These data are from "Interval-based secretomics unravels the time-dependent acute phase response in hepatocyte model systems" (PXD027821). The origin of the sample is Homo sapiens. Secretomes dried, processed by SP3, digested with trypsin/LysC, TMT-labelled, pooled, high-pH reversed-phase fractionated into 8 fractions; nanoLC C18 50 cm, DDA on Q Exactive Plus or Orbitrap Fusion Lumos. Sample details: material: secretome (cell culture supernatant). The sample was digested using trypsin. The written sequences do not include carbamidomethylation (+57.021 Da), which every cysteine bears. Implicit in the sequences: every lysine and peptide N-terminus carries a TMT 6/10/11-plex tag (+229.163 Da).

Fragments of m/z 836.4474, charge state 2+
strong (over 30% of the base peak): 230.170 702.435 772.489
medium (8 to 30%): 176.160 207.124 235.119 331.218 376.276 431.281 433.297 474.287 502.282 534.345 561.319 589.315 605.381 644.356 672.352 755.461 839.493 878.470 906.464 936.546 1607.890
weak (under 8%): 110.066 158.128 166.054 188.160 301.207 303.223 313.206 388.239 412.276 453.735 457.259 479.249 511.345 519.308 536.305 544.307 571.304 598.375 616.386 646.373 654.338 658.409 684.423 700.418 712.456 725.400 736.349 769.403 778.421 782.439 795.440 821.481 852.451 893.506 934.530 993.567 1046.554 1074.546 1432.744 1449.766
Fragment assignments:
mz,ion
376.276,y1 +K
433.297,y2 +G
534.345,y3 +T
605.381,y4 +A
702.435,y5 +P
839.493,y6 +H
936.546,y7 +P
331.218,b1 +T
388.239,b2 +G
502.282,b3 +N
589.315,b4 +S
736.349,b5 +M[Oxidation]
684.423,y5-H2O
821.481,y6-H2O
571.304,b4-H2O
672.352,b5-CH4SO
769.403,b6-CH4SO
906.464,b7-CH4SO
1074.546,b9-CH4SO
303.223,a1
474.287,a3
561.319,a4
230.170,whole tag
Call: TGNSM[Oxidation]PHPATGK
Conf.: confident
PTMs: oxidation on M5
Precursor error: -0.8 ppm
Share of listed intensity explained: 59%
Bonds covered: 11 of 11
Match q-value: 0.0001
Protein match: Treacle protein (TCOF1, Q13428)
Species: Homo sapiens
Observed mass: 1670.880 Da
Order not fixed by the main ion series: none